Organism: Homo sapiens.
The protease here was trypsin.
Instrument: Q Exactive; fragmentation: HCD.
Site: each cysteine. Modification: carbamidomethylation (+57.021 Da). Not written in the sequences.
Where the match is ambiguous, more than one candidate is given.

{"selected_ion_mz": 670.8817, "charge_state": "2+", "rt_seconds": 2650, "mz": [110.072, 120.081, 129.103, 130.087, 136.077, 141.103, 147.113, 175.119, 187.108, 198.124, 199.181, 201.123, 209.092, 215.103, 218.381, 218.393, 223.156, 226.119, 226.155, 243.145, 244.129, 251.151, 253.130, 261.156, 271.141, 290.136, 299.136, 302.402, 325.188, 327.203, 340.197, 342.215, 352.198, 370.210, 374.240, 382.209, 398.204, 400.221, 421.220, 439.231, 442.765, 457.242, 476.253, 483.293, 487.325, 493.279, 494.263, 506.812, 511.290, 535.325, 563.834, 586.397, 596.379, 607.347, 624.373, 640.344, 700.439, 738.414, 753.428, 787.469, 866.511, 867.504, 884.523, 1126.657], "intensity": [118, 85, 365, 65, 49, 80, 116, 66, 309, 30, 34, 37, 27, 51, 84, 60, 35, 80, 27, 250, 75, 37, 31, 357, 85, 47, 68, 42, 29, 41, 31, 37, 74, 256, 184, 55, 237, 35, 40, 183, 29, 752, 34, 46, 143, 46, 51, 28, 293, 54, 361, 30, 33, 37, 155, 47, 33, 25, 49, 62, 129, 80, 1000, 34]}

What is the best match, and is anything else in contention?
DVK[+114.0429]PSNVLINK
Estimated confidence: near certain
Other candidates: nothing close

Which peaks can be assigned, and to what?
{"129.103": "y1-H2O", "130.087": "y1-NH3", "147.113": "y1", "187.108": "a2", "215.103": "b2", "243.145": "y2-H2O", "244.129": "y2-NH3", "261.156": "y2", "299.136": "internal PSN", "327.203": "internal NVL", "340.197": "internal K[+114.0429]P", "342.215": "internal VK[+114.0429]", "374.240": "y3", "398.204": "internal PSNV", "439.231": "b3-H2O", "442.765": "y8++", "457.242": "b3", "487.325": "y4", "511.290": "internal PSNVL", "563.834": "y9++", "586.397": "y5", "624.373": "internal PSNVLI", "700.439": "y6", "787.469": "y7", "866.511": "y8-H2O", "867.504": "y8-NH3", "884.523": "y8", "1126.657": "y9"}

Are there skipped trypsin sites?
Missed sites: 0.

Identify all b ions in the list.
b2 and b3.

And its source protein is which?
Dual specificity mitogen-activated protein kinase kinase 3 (MAP2K3, P46734), residues 190 to 200.